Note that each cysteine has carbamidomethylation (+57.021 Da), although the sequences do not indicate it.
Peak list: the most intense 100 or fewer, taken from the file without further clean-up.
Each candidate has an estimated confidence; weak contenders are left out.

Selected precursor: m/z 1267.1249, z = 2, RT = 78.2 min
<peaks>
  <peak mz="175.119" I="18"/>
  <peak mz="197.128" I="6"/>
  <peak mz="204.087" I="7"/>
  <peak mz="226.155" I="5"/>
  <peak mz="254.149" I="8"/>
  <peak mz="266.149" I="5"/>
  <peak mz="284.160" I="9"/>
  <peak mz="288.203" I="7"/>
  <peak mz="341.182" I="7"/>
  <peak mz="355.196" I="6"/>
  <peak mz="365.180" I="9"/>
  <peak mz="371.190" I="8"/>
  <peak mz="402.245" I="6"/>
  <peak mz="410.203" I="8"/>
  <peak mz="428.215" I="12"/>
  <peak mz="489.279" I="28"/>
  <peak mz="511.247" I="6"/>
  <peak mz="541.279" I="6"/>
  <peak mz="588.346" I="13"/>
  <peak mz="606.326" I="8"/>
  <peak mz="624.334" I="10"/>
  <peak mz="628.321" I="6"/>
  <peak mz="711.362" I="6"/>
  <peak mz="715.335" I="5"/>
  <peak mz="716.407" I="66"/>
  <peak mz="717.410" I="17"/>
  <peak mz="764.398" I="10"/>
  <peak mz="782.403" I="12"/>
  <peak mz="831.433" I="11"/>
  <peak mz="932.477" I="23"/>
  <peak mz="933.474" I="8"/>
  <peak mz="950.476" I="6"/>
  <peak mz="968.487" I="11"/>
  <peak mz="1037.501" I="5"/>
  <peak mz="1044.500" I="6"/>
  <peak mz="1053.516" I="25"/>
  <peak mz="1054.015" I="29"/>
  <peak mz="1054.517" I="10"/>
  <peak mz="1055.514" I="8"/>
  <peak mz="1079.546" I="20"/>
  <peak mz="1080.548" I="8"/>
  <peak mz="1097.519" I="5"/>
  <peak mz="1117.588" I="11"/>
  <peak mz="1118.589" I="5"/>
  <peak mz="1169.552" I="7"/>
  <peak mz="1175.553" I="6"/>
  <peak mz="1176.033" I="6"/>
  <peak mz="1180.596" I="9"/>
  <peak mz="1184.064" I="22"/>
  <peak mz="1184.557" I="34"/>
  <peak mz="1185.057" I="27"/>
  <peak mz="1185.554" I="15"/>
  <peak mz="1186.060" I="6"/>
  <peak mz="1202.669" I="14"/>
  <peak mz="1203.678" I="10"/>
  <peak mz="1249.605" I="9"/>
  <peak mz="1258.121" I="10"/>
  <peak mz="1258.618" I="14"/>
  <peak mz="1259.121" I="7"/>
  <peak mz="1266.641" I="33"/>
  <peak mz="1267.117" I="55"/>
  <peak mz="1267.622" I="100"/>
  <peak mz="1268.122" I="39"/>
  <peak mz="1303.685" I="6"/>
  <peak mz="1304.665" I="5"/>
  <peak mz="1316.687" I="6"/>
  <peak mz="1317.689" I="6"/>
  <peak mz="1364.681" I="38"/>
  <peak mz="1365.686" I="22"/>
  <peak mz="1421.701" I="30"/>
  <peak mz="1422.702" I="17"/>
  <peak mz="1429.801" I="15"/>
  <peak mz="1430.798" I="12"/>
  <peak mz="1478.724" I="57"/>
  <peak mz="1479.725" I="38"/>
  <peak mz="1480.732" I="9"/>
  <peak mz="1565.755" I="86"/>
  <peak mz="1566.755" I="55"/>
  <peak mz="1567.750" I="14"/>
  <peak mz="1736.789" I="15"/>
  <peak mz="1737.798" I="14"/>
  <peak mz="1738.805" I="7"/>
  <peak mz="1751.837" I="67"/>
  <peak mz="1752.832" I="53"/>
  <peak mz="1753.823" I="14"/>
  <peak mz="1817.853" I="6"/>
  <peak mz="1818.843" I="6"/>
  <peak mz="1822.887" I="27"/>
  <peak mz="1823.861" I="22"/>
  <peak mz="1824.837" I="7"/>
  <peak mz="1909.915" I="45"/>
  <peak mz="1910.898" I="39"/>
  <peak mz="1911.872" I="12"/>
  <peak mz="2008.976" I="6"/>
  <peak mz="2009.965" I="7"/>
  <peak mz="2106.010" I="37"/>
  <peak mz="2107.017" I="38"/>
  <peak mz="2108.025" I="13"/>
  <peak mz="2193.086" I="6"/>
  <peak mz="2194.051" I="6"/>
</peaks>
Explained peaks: 1267.622 is precursor 2+ isotope, 1565.755 is y(16), 1751.837 is y(17), 716.407 is y(7), 1478.724 is y(15), 1267.117 is precursor 2+, 1566.755 is y(16) isotope, 1752.832 is y(17) isotope, 1909.915 is y(19), 1268.122 is precursor 2+ 2nd isotope, 1479.725 is y(15) isotope, 2107.017 is y(21) isotope, 1364.681 is y(13), 2106.010 is y(21), 1421.701 is y(14), 1054.015 is y(21) 2+ isotope, 489.279 is y(4), 1822.887 is y(18), 1053.516 is y(21) 2+, 932.477 is y(9), 1365.686 is y(13) isotope, 1079.546 is y(10), 175.119 is y(1), 717.410 is y(7) isotope, 1422.702 is y(14) isotope, 1567.750 is y(16) 2nd isotope, 1753.823 is y(17) 2nd isotope, 1258.618 is precursor-H2O 2+ isotope, 2108.025 is y(21) 2nd isotope, 588.346 is y(5), 782.403 is b(9), 428.215 is b(5), 831.433 is y(8), 968.487 is b(10), 624.334 is b(7), 1054.517 is y(21) 2+ 2nd isotope, 764.398 is b(9)-H2O, 1258.121 is precursor-H2O 2+, 1249.605 is y(12)-H2O, 284.160 is int(PVS), 1480.732 is y(15) 2nd isotope, 1180.596 is y(11), 1080.548 is y(10) isotope, 254.149 is b(3), 410.203 is b(5)-H2O, 371.190 is int(PVSS), 933.474 is y(9) isotope, 606.326 is b(7)-H2O, 341.182 is b(4), 2009.965 is y(20) isotope, 1259.121 is precursor-H2O 2+ 2nd isotope, 288.203 is y(2), 1169.552 is b(13), 950.476 is b(10)-H2O, 1817.853 is b(19), 1044.500 is y(21)-H2O 2+, 1818.843 is b(19) isotope, 2008.976 is y(20), 711.362 is b(8), 197.128 is int(PV), 355.196 is int(PVSA), 402.245 is y(3), 541.279 is int(PVSAW), 266.149 is int(PVS-H2O), 226.155 is a(3), 1037.501 is b(11)-H2O
Best match: GPVSSPVSAWSGGPSTFTDGAVSNIR
ID confidence: 99%
Mods: none | Error: +4.2 ppm | Intensity explained: 77% | Backbone bonds with an ion: 21 of 25 | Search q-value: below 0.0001 | Taxon: Nasonia vitripennis | Neutral mass: 2532.235 Da | Residues the ladder does not order: G1-V3, P14-S15, G20-A21

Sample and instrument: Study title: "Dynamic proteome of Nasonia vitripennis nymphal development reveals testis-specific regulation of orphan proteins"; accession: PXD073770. The sample is from Nasonia vitripennis. Tissues crushed in liquid nitrogen, lysed in PBS with 0.1% SDS and protease inhibitors; 15 µg short-run SDS-PAGE, single band in-gel reduced, alkylated, trypsin-digested; label-free nanoLC-MS/MS on Q Exactive HF. enzyme=trypsin. Spectra from Q Exactive HF.